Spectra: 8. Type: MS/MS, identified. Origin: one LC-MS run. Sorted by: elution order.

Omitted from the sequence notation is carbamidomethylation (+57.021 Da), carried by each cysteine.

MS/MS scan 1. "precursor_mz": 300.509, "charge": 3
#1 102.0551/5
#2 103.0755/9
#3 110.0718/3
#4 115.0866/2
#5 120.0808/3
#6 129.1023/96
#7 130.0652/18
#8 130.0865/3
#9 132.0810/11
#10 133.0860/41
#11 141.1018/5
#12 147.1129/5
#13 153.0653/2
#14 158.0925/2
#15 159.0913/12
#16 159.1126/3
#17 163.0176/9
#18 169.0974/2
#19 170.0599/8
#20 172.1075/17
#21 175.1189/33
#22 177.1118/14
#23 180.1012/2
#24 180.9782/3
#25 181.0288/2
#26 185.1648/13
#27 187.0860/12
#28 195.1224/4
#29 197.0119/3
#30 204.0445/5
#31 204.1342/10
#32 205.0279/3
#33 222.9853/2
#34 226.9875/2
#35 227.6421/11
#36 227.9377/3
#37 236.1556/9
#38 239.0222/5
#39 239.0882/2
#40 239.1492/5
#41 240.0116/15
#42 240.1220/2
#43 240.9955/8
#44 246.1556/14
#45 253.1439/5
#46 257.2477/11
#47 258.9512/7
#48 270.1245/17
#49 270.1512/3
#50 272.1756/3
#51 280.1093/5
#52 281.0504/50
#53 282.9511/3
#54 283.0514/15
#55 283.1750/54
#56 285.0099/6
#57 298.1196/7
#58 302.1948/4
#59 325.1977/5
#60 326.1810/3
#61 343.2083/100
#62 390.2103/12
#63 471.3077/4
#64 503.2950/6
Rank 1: EWLKPAR (prob. 0.95)
Intensity explained: 30%
Precursor neutral mass: 898.505 Da
Residues the ladder does not order: E1-L3
Fragment ions:
#1 102.0551/5 a1
#2 103.0755/9 n/a
#3 110.0718/3 n/a
#4 115.0866/2 n/a
#5 120.0808/3 n/a
#6 129.1023/96 n/a
#7 130.0652/18 n/a
#8 130.0865/3 n/a
#9 132.0810/11 n/a
#10 133.0860/41 n/a
#11 141.1018/5 n/a
#12 147.1129/5 n/a
#13 153.0653/2 n/a
#14 158.0925/2 y1-NH3
#15 159.0913/12 imm. W
#16 159.1126/3 n/a
#17 163.0176/9 n/a
#18 169.0974/2 n/a
#19 170.0599/8 n/a
#20 172.1075/17 y3++
#21 175.1189/33 y1
#22 177.1118/14 n/a
#23 180.1012/2 n/a
#24 180.9782/3 n/a
#25 181.0288/2 n/a
#26 185.1648/13 n/a
#27 187.0860/12 n/a
#28 195.1224/4 n/a
#29 197.0119/3 n/a
#30 204.0445/5 n/a
#31 204.1342/10 n/a
#32 205.0279/3 n/a
#33 222.9853/2 n/a
#34 226.9875/2 n/a
#35 227.6421/11 y4-NH3++
#36 227.9377/3 n/a
#37 236.1556/9 y4++
#38 239.0222/5 n/a
#39 239.0882/2 n/a
#40 239.1492/5 n/a
#41 240.0116/15 n/a
#42 240.1220/2 n/a
#43 240.9955/8 n/a
#44 246.1556/14 y2
#45 253.1439/5 n/a
#46 257.2477/11 n/a
#47 258.9512/7 n/a
#48 270.1245/17 n/a
#49 270.1512/3 b4-H2O++
#50 272.1756/3 n/a
#51 280.1093/5 n/a
#52 281.0504/50 n/a
#53 282.9511/3 n/a
#54 283.0514/15 n/a
#55 283.1750/54 n/a
#56 285.0099/6 n/a
#57 298.1196/7 b2-H2O
#58 302.1948/4 n/a
#59 325.1977/5 y3-H2O
#60 326.1810/3 y3-NH3
#61 343.2083/100 y3
#62 390.2103/12 n/a
#63 471.3077/4 y4
#64 503.2950/6 n/a

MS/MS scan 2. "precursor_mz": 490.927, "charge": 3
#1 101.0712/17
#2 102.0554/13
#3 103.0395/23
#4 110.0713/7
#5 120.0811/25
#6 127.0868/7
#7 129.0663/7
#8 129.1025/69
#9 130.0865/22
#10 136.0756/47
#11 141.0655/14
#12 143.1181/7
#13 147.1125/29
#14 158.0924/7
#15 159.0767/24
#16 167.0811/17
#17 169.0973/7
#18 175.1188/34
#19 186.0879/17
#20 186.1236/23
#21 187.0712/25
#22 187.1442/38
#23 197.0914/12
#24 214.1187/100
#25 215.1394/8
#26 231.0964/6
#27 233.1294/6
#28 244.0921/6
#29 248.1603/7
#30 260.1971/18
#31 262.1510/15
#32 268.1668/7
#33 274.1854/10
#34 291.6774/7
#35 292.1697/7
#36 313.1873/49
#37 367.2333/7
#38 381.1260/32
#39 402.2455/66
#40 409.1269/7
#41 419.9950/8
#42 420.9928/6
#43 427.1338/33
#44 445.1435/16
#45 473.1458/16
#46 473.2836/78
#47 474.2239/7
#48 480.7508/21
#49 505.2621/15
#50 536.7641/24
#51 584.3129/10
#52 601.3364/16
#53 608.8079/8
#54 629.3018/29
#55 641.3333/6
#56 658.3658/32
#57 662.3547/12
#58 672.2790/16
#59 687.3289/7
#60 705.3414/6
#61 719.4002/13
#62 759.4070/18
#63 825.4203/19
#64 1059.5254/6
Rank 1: VNVVGGGETGQAGAVR (prob. 0.99)
Intensity explained: 40%
Precursor neutral mass: 1469.759 Da
Residues the ladder does not order: V1-N2, G5-E8, G13-A14
Fragment ions:
#1 101.0712/17 imm. Q
#2 102.0554/13 imm. E
#3 103.0395/23 n/a
#4 110.0713/7 n/a
#5 120.0811/25 n/a
#6 127.0868/7 n/a
#7 129.0663/7 n/a
#8 129.1025/69 n/a
#9 130.0865/22 n/a
#10 136.0756/47 n/a
#11 141.0655/14 n/a
#12 143.1181/7 n/a
#13 147.1125/29 n/a
#14 158.0924/7 y1-NH3
#15 159.0767/24 n/a
#16 167.0811/17 n/a
#17 169.0973/7 n/a
#18 175.1188/34 y1
#19 186.0879/17 n/a
#20 186.1236/23 a2
#21 187.0712/25 n/a
#22 187.1442/38 n/a
#23 197.0914/12 b2-NH3
#24 214.1187/100 b2
#25 215.1394/8 n/a
#26 231.0964/6 n/a
#27 233.1294/6 n/a
#28 244.0921/6 int(GGE)
#29 248.1603/7 n/a
#30 260.1971/18 n/a
#31 262.1510/15 n/a
#32 268.1668/7 n/a
#33 274.1854/10 y2
#34 291.6774/7 n/a
#35 292.1697/7 n/a
#36 313.1873/49 b3
#37 367.2333/7 n/a
#38 381.1260/32 n/a
#39 402.2455/66 y4
#40 409.1269/7 n/a
#41 419.9950/8 n/a
#42 420.9928/6 n/a
#43 427.1338/33 n/a
#44 445.1435/16 n/a
#45 473.1458/16 n/a
#46 473.2836/78 y5
#47 474.2239/7 n/a
#48 480.7508/21 n/a
#49 505.2621/15 n/a
#50 536.7641/24 n/a
#51 584.3129/10 y6-NH3
#52 601.3364/16 y6
#53 608.8079/8 n/a
#54 629.3018/29 n/a
#55 641.3333/6 y7-NH3
#56 658.3658/32 y7
#57 662.3547/12 n/a
#58 672.2790/16 n/a
#59 687.3289/7 n/a
#60 705.3414/6 n/a
#61 719.4002/13 n/a
#62 759.4070/18 y8
#63 825.4203/19 n/a
#64 1059.5254/6 y12

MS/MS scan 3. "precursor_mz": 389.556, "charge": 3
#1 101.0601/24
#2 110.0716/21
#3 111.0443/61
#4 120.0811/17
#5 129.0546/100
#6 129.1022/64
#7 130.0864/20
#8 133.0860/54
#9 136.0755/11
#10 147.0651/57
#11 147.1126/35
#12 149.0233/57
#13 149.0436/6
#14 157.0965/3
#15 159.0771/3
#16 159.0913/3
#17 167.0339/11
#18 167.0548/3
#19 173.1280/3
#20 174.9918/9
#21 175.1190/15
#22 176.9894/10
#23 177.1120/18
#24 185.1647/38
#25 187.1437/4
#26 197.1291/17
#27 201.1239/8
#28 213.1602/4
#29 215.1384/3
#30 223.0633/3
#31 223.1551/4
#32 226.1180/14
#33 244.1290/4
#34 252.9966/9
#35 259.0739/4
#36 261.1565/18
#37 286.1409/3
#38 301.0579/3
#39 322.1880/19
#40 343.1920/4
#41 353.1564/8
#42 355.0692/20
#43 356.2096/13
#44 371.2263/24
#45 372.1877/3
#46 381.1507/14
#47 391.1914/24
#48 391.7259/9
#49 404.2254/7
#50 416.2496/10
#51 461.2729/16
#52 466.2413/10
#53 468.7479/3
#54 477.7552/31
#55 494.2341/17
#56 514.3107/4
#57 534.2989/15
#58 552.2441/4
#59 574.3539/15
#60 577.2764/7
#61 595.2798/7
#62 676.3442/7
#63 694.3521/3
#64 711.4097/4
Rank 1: VLGDAHITVNK (prob. 0.99)
Intensity explained: 34%
Precursor neutral mass: 1165.646 Da
Residues the ladder does not order: G3-D4
Fragment ions:
#1 101.0601/24 n/a
#2 110.0716/21 imm. H
#3 111.0443/61 n/a
#4 120.0811/17 n/a
#5 129.0546/100 n/a
#6 129.1022/64 y1-H2O
#7 130.0864/20 y1-NH3
#8 133.0860/54 n/a
#9 136.0755/11 n/a
#10 147.0651/57 n/a
#11 147.1126/35 y1
#12 149.0233/57 n/a
#13 149.0436/6 n/a
#14 157.0965/3 n/a
#15 159.0771/3 n/a
#16 159.0913/3 n/a
#17 167.0339/11 n/a
#18 167.0548/3 n/a
#19 173.1280/3 n/a
#20 174.9918/9 n/a
#21 175.1190/15 n/a
#22 176.9894/10 n/a
#23 177.1120/18 n/a
#24 185.1647/38 a2
#25 187.1437/4 n/a
#26 197.1291/17 n/a
#27 201.1239/8 n/a
#28 213.1602/4 b2
#29 215.1384/3 n/a
#30 223.0633/3 n/a
#31 223.1551/4 n/a
#32 226.1180/14 n/a
#33 244.1290/4 y2-NH3
#34 252.9966/9 n/a
#35 259.0739/4 n/a
#36 261.1565/18 y2
#37 286.1409/3 int(LGD)
#38 301.0579/3 n/a
#39 322.1880/19 int(AHI)
#40 343.1920/4 y3-NH3
#41 353.1564/8 n/a
#42 355.0692/20 n/a
#43 356.2096/13 y6++
#44 371.2263/24 n/a
#45 372.1877/3 n/a
#46 381.1507/14 int(GDAH)
#47 391.1914/24 n/a
#48 391.7259/9 y7++
#49 404.2254/7 b8++
#50 416.2496/10 n/a
#51 461.2729/16 y4
#52 466.2413/10 n/a
#53 468.7479/3 y9-H2O++
#54 477.7552/31 y9++
#55 494.2341/17 n/a
#56 514.3107/4 n/a
#57 534.2989/15 y10++
#58 552.2441/4 n/a
#59 574.3539/15 y5
#60 577.2764/7 n/a
#61 595.2798/7 n/a
#62 676.3442/7 n/a
#63 694.3521/3 n/a
#64 711.4097/4 y6

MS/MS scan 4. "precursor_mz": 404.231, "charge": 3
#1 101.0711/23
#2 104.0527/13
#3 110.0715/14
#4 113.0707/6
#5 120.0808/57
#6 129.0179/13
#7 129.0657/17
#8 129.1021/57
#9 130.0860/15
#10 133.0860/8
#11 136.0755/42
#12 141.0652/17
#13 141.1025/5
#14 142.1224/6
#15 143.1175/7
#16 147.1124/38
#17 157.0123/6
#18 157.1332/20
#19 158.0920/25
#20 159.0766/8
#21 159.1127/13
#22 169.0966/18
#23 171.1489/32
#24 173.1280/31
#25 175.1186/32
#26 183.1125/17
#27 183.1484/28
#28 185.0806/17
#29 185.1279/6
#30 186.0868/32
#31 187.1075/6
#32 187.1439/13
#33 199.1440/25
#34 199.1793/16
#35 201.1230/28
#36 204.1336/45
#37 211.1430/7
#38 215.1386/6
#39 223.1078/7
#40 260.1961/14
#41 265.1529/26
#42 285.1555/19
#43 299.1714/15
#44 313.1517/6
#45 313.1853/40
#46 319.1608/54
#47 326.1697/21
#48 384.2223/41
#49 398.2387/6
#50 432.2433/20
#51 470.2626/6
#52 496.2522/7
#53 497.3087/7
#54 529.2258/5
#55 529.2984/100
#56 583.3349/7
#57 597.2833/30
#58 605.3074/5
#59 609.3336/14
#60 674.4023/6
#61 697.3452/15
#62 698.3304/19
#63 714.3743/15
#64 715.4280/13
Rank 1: VVNALGQPIDGK (prob. 0.99)
Intensity explained: 48%
Precursor neutral mass: 1209.671 Da
Residues the ladder does not order: G6-Q7
Fragment ions:
#1 101.0711/23 imm. Q
#2 104.0527/13 n/a
#3 110.0715/14 n/a
#4 113.0707/6 n/a
#5 120.0808/57 n/a
#6 129.0179/13 n/a
#7 129.0657/17 n/a
#8 129.1021/57 y1-H2O
#9 130.0860/15 y1-NH3
#10 133.0860/8 n/a
#11 136.0755/42 n/a
#12 141.0652/17 n/a
#13 141.1025/5 n/a
#14 142.1224/6 n/a
#15 143.1175/7 n/a
#16 147.1124/38 y1
#17 157.0123/6 n/a
#18 157.1332/20 n/a
#19 158.0920/25 n/a
#20 159.0766/8 n/a
#21 159.1127/13 n/a
#22 169.0966/18 n/a
#23 171.1489/32 a2
#24 173.1280/31 n/a
#25 175.1186/32 n/a
#26 183.1125/17 n/a
#27 183.1484/28 n/a
#28 185.0806/17 n/a
#29 185.1279/6 n/a
#30 186.0868/32 n/a
#31 187.1075/6 y2-NH3
#32 187.1439/13 n/a
#33 199.1440/25 b2
#34 199.1793/16 n/a
#35 201.1230/28 n/a
#36 204.1336/45 y2
#37 211.1430/7 n/a
#38 215.1386/6 n/a
#39 223.1078/7 n/a
#40 260.1961/14 n/a
#41 265.1529/26 y5++
#42 285.1555/19 int(VNA)
#43 299.1714/15 int(NAL)
#44 313.1517/6 n/a
#45 313.1853/40 b3
#46 319.1608/54 y3
#47 326.1697/21 int(PID)
#48 384.2223/41 b4
#49 398.2387/6 int(VNAL)
#50 432.2433/20 y4
#51 470.2626/6 n/a
#52 496.2522/7 n/a
#53 497.3087/7 b5
#54 529.2258/5 n/a
#55 529.2984/100 y5
#56 583.3349/7 n/a
#57 597.2833/30 n/a
#58 605.3074/5 n/a
#59 609.3336/14 n/a
#60 674.4023/6 n/a
#61 697.3452/15 y7-NH3
#62 698.3304/19 n/a
#63 714.3743/15 y7
#64 715.4280/13 n/a

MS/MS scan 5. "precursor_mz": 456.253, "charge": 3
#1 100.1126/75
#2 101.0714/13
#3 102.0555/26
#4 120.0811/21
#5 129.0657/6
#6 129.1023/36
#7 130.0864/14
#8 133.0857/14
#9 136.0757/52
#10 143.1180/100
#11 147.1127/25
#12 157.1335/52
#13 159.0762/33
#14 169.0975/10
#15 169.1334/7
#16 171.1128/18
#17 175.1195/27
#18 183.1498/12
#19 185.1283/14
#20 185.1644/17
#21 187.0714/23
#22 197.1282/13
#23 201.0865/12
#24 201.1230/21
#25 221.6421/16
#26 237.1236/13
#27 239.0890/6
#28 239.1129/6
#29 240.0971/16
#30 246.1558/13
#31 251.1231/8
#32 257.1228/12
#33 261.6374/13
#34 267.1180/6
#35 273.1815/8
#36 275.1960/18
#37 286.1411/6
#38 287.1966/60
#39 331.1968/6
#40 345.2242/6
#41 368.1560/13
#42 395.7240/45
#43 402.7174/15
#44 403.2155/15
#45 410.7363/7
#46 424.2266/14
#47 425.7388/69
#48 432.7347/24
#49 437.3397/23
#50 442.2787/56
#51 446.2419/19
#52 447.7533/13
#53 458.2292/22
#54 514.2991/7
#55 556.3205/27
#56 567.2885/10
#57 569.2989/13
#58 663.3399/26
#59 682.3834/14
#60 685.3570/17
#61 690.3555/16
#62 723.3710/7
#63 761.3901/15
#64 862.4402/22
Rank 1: AIQQQIENPVAR (prob. 0.99)
Intensity explained: 23%
Precursor neutral mass: 1365.737 Da
Residues the ladder does not order: A1-I2
Fragment ions:
#1 100.1126/75 n/a
#2 101.0714/13 imm. Q
#3 102.0555/26 imm. E
#4 120.0811/21 n/a
#5 129.0657/6 n/a
#6 129.1023/36 n/a
#7 130.0864/14 n/a
#8 133.0857/14 n/a
#9 136.0757/52 n/a
#10 143.1180/100 n/a
#11 147.1127/25 n/a
#12 157.1335/52 a2
#13 159.0762/33 n/a
#14 169.0975/10 n/a
#15 169.1334/7 n/a
#16 171.1128/18 n/a
#17 175.1195/27 y1
#18 183.1498/12 n/a
#19 185.1283/14 b2
#20 185.1644/17 n/a
#21 187.0714/23 n/a
#22 197.1282/13 n/a
#23 201.0865/12 n/a
#24 201.1230/21 n/a
#25 221.6421/16 y4++
#26 237.1236/13 n/a
#27 239.0890/6 n/a
#28 239.1129/6 n/a
#29 240.0971/16 n/a
#30 246.1558/13 y2
#31 251.1231/8 n/a
#32 257.1228/12 n/a
#33 261.6374/13 n/a
#34 267.1180/6 n/a
#35 273.1815/8 n/a
#36 275.1960/18 n/a
#37 286.1411/6 n/a
#38 287.1966/60 n/a
#39 331.1968/6 n/a
#40 345.2242/6 y3
#41 368.1560/13 n/a
#42 395.7240/45 n/a
#43 402.7174/15 n/a
#44 403.2155/15 n/a
#45 410.7363/7 n/a
#46 424.2266/14 b4-NH3
#47 425.7388/69 n/a
#48 432.7347/24 n/a
#49 437.3397/23 n/a
#50 442.2787/56 y4
#51 446.2419/19 n/a
#52 447.7533/13 n/a
#53 458.2292/22 n/a
#54 514.2991/7 n/a
#55 556.3205/27 y5
#56 567.2885/10 n/a
#57 569.2989/13 b5
#58 663.3399/26 n/a
#59 682.3834/14 b6
#60 685.3570/17 y6
#61 690.3555/16 n/a
#62 723.3710/7 n/a
#63 761.3901/15 n/a
#64 862.4402/22 n/a

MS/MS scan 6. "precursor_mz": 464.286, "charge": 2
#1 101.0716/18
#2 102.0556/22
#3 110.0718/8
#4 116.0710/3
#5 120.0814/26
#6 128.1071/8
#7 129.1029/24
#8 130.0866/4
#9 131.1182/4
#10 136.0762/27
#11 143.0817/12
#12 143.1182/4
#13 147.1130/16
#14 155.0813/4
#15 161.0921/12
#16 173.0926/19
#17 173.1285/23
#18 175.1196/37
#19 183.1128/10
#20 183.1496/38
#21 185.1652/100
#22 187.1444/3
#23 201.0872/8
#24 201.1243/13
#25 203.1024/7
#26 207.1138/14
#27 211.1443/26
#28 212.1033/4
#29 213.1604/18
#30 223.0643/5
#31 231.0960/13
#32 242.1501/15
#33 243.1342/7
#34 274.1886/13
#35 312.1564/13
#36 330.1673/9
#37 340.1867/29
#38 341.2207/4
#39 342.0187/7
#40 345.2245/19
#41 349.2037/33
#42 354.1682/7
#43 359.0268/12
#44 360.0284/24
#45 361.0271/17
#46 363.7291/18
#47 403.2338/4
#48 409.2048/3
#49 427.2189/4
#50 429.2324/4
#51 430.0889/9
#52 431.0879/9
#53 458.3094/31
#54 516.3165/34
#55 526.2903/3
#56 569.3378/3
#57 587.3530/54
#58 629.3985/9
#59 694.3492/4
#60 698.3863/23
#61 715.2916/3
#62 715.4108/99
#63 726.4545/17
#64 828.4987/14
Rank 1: VLQELAVR (prob. 0.99)
Intensity explained: 47%
Precursor neutral mass: 926.557 Da
Residues the ladder does not order: none
Fragment ions:
#1 101.0716/18 imm. Q
#2 102.0556/22 imm. E
#3 110.0718/8 n/a
#4 116.0710/3 n/a
#5 120.0814/26 n/a
#6 128.1071/8 n/a
#7 129.1029/24 n/a
#8 130.0866/4 n/a
#9 131.1182/4 n/a
#10 136.0762/27 n/a
#11 143.0817/12 n/a
#12 143.1182/4 n/a
#13 147.1130/16 n/a
#14 155.0813/4 n/a
#15 161.0921/12 n/a
#16 173.0926/19 n/a
#17 173.1285/23 n/a
#18 175.1196/37 y1
#19 183.1128/10 n/a
#20 183.1496/38 n/a
#21 185.1652/100 a2
#22 187.1444/3 n/a
#23 201.0872/8 n/a
#24 201.1243/13 n/a
#25 203.1024/7 n/a
#26 207.1138/14 n/a
#27 211.1443/26 n/a
#28 212.1033/4 n/a
#29 213.1604/18 b2
#30 223.0643/5 n/a
#31 231.0960/13 n/a
#32 242.1501/15 int(LQ)
#33 243.1342/7 int(EL)
#34 274.1886/13 y2
#35 312.1564/13 n/a
#36 330.1673/9 n/a
#37 340.1867/29 n/a
#38 341.2207/4 b3
#39 342.0187/7 n/a
#40 345.2245/19 y3
#41 349.2037/33 y6-H2O++
#42 354.1682/7 n/a
#43 359.0268/12 n/a
#44 360.0284/24 n/a
#45 361.0271/17 n/a
#46 363.7291/18 n/a
#47 403.2338/4 n/a
#48 409.2048/3 n/a
#49 427.2189/4 n/a
#50 429.2324/4 n/a
#51 430.0889/9 n/a
#52 431.0879/9 n/a
#53 458.3094/31 y4
#54 516.3165/34 n/a
#55 526.2903/3 n/a
#56 569.3378/3 y5-H2O
#57 587.3530/54 y5
#58 629.3985/9 n/a
#59 694.3492/4 n/a
#60 698.3863/23 y6-NH3
#61 715.2916/3 n/a
#62 715.4108/99 y6
#63 726.4545/17 n/a
#64 828.4987/14 y7

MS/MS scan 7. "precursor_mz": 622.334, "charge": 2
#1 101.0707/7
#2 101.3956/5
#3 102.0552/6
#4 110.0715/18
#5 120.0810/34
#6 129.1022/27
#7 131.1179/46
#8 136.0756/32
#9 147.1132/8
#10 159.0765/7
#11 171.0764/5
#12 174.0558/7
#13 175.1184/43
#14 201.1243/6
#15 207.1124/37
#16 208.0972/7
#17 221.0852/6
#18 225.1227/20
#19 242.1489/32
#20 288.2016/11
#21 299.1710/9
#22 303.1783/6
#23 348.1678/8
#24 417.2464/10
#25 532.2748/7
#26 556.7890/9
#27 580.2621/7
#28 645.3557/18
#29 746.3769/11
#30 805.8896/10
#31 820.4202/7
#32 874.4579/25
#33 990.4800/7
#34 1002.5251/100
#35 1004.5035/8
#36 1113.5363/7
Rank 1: LQGATQLDEIR (prob. 0.99)
Intensity explained: 50%
Precursor neutral mass: 1242.653 Da
Residues the ladder does not order: L1-Q2, T5-Q6
Fragment ions:
#1 101.0707/7 imm. Q
#2 101.3956/5 n/a
#3 102.0552/6 imm. E
#4 110.0715/18 n/a
#5 120.0810/34 n/a
#6 129.1022/27 n/a
#7 131.1179/46 n/a
#8 136.0756/32 n/a
#9 147.1132/8 n/a
#10 159.0765/7 n/a
#11 171.0764/5 n/a
#12 174.0558/7 n/a
#13 175.1184/43 y1
#14 201.1243/6 n/a
#15 207.1124/37 n/a
#16 208.0972/7 n/a
#17 221.0852/6 n/a
#18 225.1227/20 b2-NH3
#19 242.1489/32 b2
#20 288.2016/11 y2
#21 299.1710/9 b3
#22 303.1783/6 n/a
#23 348.1678/8 n/a
#24 417.2464/10 y3
#25 532.2748/7 y4
#26 556.7890/9 y10-H2O++
#27 580.2621/7 n/a
#28 645.3557/18 y5
#29 746.3769/11 n/a
#30 805.8896/10 n/a
#31 820.4202/7 n/a
#32 874.4579/25 y7
#33 990.4800/7 n/a
#34 1002.5251/100 y9
#35 1004.5035/8 n/a
#36 1113.5363/7 y10-NH3

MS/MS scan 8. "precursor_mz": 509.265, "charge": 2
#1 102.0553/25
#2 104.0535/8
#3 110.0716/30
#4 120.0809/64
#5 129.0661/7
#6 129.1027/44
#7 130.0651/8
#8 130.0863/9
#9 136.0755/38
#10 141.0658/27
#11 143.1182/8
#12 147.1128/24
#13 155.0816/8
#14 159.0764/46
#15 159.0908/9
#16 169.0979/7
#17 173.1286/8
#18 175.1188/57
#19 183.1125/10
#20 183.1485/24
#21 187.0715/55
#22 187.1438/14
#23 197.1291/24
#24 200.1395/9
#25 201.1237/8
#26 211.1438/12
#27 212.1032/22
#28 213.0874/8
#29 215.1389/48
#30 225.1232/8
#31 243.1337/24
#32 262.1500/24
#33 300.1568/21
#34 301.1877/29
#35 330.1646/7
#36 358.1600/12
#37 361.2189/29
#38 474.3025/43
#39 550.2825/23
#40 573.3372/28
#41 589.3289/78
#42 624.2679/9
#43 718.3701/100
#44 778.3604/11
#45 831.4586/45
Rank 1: GEIEDIVSR (prob. 0.99)
Intensity explained: 53%
Precursor neutral mass: 1016.515 Da
Residues the ladder does not order: G1-E2
Fragment ions:
#1 102.0553/25 imm. E
#2 104.0535/8 n/a
#3 110.0716/30 n/a
#4 120.0809/64 n/a
#5 129.0661/7 n/a
#6 129.1027/44 n/a
#7 130.0651/8 n/a
#8 130.0863/9 n/a
#9 136.0755/38 n/a
#10 141.0658/27 n/a
#11 143.1182/8 n/a
#12 147.1128/24 n/a
#13 155.0816/8 n/a
#14 159.0764/46 a2
#15 159.0908/9 n/a
#16 169.0979/7 n/a
#17 173.1286/8 n/a
#18 175.1188/57 y1
#19 183.1125/10 n/a
#20 183.1485/24 n/a
#21 187.0715/55 b2
#22 187.1438/14 n/a
#23 197.1291/24 n/a
#24 200.1395/9 n/a
#25 201.1237/8 n/a
#26 211.1438/12 n/a
#27 212.1032/22 n/a
#28 213.0874/8 n/a
#29 215.1389/48 int(EI-CO)
#30 225.1232/8 int(EI-H2O)
#31 243.1337/24 int(EI)
#32 262.1500/24 y2
#33 300.1568/21 b3
#34 301.1877/29 n/a
#35 330.1646/7 n/a
#36 358.1600/12 int(IED)
#37 361.2189/29 y3
#38 474.3025/43 y4
#39 550.2825/23 n/a
#40 573.3372/28 n/a
#41 589.3289/78 y5
#42 624.2679/9 n/a
#43 718.3701/100 y6
#44 778.3604/11 n/a
#45 831.4586/45 y7

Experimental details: Protease: trypsin. The mass spectrometer used was Q Exactive HF, with HCD as the fragmentation method.